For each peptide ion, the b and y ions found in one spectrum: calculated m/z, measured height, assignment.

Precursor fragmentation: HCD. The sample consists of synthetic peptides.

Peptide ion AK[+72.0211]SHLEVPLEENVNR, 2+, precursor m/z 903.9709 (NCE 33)
175.119  8 (y1)
272.160  7 (b2)
289.162  3 (y2)
359.193  6 (b3)
388.230  1 (y3)
496.251  18 (b4)
502.273  9 (y4)
609.336  15 (b5)
631.316  10 (y5)
724.878  7 (y12^2)
738.378  27 (b6)
759.894  1 (b13^2)
760.358  4 (y6)
768.394  3 (y13^2)
837.446  21 (b7)
868.452  3 (y14^2)
873.442  3 (y7)
970.495  100 (y8)
1047.583  2 (b9)
1069.564  29 (y9)
1176.626  1 (b10)
1198.606  51 (y10)
1311.690  35 (y11)
1448.749  7 (y12)
1518.780  1 (b13)
1535.781  10 (y13)

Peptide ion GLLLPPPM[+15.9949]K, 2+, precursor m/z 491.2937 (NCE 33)
147.113  11 (y1)
171.113  30 (b2)
244.631  1 (y4^2)
284.197  60 (b3)
293.157  19 (y5^2)
349.699  1 (y6^2)
391.201  24 (y3)
397.281  1 (b4)
406.241  1 (y7^2)
488.254  43 (y4)
585.307  100 (y5)
698.391  10 (y6)
811.475  1 (y7)

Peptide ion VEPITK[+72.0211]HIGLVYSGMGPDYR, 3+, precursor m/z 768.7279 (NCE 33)
175.119  9 (y1)
229.118  40 (b2)
275.635  4 (y4^2)
304.145  2 (y5^2)
326.171  2 (b3)
338.182  100 (y2)
369.666  1 (y6^2)
441.692  1 (y8^2)
453.209  2 (y3)
523.224  1 (y9^2)
524.295  1 (b9^2)
550.262  12 (y4)
580.837  2 (b10^2)
607.283  42 (y5)
738.324  16 (y6)
740.419  1 (b6)
782.882  7 (y14^2)
795.345  49 (y7)
877.478  2 (b7)
882.377  72 (y8)
882.941  3 (y15^2)
933.464  8 (y16^2)
990.006  3 (y17^2)
990.562  3 (b8)
1038.533  31 (y18^2)
1045.441  71 (y9)
1047.583  5 (b9)
1144.509  22 (y10)
1160.667  7 (b10)
1257.593  7 (y11)
1259.736  4 (b11)
1314.615  46 (y12)
1422.799  1 (b12)
1427.699  19 (y13)
1564.758  11 (y14)
1764.874  2 (y15)
1865.921  1 (y16)

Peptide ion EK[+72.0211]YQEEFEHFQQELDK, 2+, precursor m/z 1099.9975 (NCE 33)
147.113  36 (y1)
262.140  64 (y2)
330.166  100 (b2)
375.224  21 (y3)
493.229  34 (b3)
504.266  19 (y4)
760.384  24 (y6)
907.452  64 (y7)
935.418  16 (y14^2)
1044.511  53 (y8)
1173.553  22 (y9)
1320.622  28 (y10)
1449.664  15 (y11)
1578.707  33 (y12)

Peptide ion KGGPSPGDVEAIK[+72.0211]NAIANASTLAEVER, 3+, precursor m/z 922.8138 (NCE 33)
175.119  22 (y1)
186.124  2 (b2)
214.119  2 (b5^2)
243.145  1 (b3)
304.162  8 (y2)
403.230  10 (y3)
409.224  3 (y7^2)
427.230  11 (b5)
462.725  4 (b10^2)
498.243  5 (b11^2)
532.273  12 (y4)
554.785  2 (b12^2)
581.304  2 (b7)
603.310  20 (y5)
654.843  6 (b13^2)
696.331  12 (b8)
711.865  5 (b14^2)
716.394  11 (y6)
747.383  56 (b15^2)
795.400  13 (b9)
817.441  15 (y7)
839.444  2 (b17^2)
896.465  3 (b18^2)
904.473  48 (y8)
924.442  15 (b10)
931.984  7 (b19^2)
975.500  23 (b20^2)
975.511  23 (y9)
995.479  36 (b11)
1082.566  2 (b22^2)
1089.553  54 (y10)
1108.563  59 (b12)
1160.591  100 (y11)
1273.675  34 (y12)
1308.679  11 (b13)
1344.712  12 (y13)
1422.722  4 (b14)
1458.755  18 (y14)
1493.759  7 (b15)
1606.844  2 (b16)
1658.871  4 (y15)

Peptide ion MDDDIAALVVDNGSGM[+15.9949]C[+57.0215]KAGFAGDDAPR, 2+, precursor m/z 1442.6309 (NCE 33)
175.119  28 (y1)
272.172  56 (y2)
343.209  100 (y3)
458.236  51 (y4)
630.284  43 (y6)
701.321  42 (y7)
848.390  14 (y8)
905.411  68 (y9)
976.448  51 (y10)

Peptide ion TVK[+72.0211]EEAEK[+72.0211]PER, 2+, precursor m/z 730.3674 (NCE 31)
175.119  2 (y1)
201.123  1 (b2)
304.162  1 (y2)
330.166  1 (b5^2)
401.209  1 (y6^2)
401.214  1 (y3)
401.239  1 (b3)
530.282  1 (b4)
601.330  1 (y4)
630.309  1 (y9^2)
643.312  1 (b10^2)
659.325  1 (b5)
730.362  100 (b6)
730.373  100 (y5)
801.410  1 (y6)
859.404  1 (b7)
930.453  1 (y7)
1059.495  1 (y8)
1059.520  1 (b8)
1259.611  1 (y9)

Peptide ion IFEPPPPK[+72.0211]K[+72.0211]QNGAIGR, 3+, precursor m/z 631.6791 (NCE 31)
175.119  51 (y1)
232.140  7 (y2)
237.145  3 (y5^2)
261.160  31 (b2)
345.224  100 (y3)
390.202  2 (b3)
473.283  15 (y5)
487.255  4 (b4)
584.308  18 (b5)
587.326  17 (y6)
606.838  14 (y10^2)
655.365  24 (y11^2)
703.891  19 (y12^2)
715.385  9 (y7)
752.418  11 (y13^2)
778.413  5 (b7)
915.501  8 (y8)
978.529  1 (b8)
1212.670  5 (y10)
1306.704  1 (b10)
1309.722  3 (y11)

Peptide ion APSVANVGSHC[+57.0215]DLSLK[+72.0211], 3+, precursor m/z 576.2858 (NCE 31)
110.071  100 (y1^2)
169.097  79 (b2)
256.129  48 (b3)
355.198  16 (b4)
419.250  10 (y3)
532.334  14 (y4)
647.361  56 (y5)
779.880  10 (y14^2)
783.400  3 (b9)
807.392  16 (y6)
944.451  9 (y7)
1031.483  2 (y8)
1088.504  19 (y9)

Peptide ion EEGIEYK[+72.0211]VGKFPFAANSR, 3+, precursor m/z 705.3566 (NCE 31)
175.119  91 (y1)
259.092  49 (b2)
262.151  5 (y2)
376.194  22 (y3)
381.698  51 (y7^2)
447.231  30 (y4)
455.233  9 (y8^2)
461.214  25 (b7^2)
518.268  72 (y5)
547.791  5 (y10^2)
603.306  29 (b10^2)
665.337  17 (y6)
697.383  51 (y12^2)
762.389  100 (y7)
778.915  34 (y13^2)
843.436  19 (y14^2)
909.458  28 (y8)
921.420  3 (b7)
926.959  22 (b16^2)
928.489  26 (y16^2)
993.010  6 (y17^2)
1094.574  39 (y10)
1193.643  10 (y11)
1205.605  6 (b10)
1393.759  6 (y12)
1449.726  3 (b12)

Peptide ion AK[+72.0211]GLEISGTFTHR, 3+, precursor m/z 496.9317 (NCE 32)
156.593  1 (y2^2)
175.119  100 (y1)
207.116  1 (y3^2)
272.160  23 (b2)
280.651  7 (y4^2)
312.178  13 (y2)
329.182  10 (b3)
331.174  2 (y5^2)
359.685  4 (y6^2)
386.216  2 (b7^2)
403.201  7 (y7^2)
413.226  25 (y3)
442.266  8 (b4)
459.743  3 (y8^2)
465.251  3 (b9^2)
524.265  3 (y9^2)
560.294  13 (y4)
571.309  25 (b5)
609.317  8 (y11^2)
661.342  13 (y5)
684.393  4 (b6)
709.375  1 (y12^2)
718.363  24 (y6)
771.425  1 (b7)
805.395  44 (y7)
828.446  1 (b8)
918.479  9 (y8)
1047.522  6 (y9)

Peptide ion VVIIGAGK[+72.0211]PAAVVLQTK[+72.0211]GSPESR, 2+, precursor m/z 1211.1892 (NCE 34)
175.119  20 (y1)
199.144  32 (b2)
262.151  8 (y2)
312.228  23 (b3)
488.246  14 (y4)
575.278  4 (y5)
632.300  11 (y6)
832.416  5 (y7)
933.464  11 (y8)
1061.522  7 (y9)
1174.606  14 (y10)
1273.675  14 (y11)
1372.743  10 (y12)
1443.780  12 (y13)
1514.817  5 (y14)
1611.870  100 (y15)
1869.008  9 (y17)
1997.066  4 (y19)

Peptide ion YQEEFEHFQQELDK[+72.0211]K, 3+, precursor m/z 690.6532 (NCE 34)
147.113  30 (y1)
292.129  34 (b2)
347.229  100 (y2)
421.172  5 (b3)
462.256  24 (y3)
575.340  16 (y4)
622.817  20 (y9^2)
687.338  5 (y10^2)
704.383  13 (y5)
760.873  11 (y11^2)
825.394  7 (y12^2)
832.441  10 (y6)
889.915  22 (y13^2)
953.945  2 (y14^2)
960.500  13 (y7)
1107.568  29 (y8)
1244.627  13 (y9)
1373.670  3 (y10)